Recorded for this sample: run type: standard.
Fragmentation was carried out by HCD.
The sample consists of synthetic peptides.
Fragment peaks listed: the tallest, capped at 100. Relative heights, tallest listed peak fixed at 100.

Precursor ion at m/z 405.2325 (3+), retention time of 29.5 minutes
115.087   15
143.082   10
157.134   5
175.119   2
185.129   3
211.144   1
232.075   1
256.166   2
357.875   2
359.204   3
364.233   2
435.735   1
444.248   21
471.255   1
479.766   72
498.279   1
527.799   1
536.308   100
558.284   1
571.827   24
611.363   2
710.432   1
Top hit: AALAC[Carbamidomethyl]VLRPSR
Certainty: 99%
Elemental formula: C51H92N18O14S; Error: -0.4 ppm; Intensity explained: 99%; Residues the ladder does not order: V6-R8, P9-S10
Explained peaks: a2 (115.087); b2 (143.082); int. AL-CO (157.134); y1 (175.119); int. AL (185.129); int. AC[Carbamidomethyl] (232.075); b3 (256.166); y9^3 (357.875); y3 (359.204); y6^2 (364.233); y7-NH3^2 (435.735); y7^2 (444.248); y8-NH3^2 (471.255); y8^2 (479.766); y4-NH3 (498.279); y9-NH3^2 (527.799); y9^2 (536.308); y10^2 (571.827); y5-NH3 (611.363); y6-NH3 (710.432)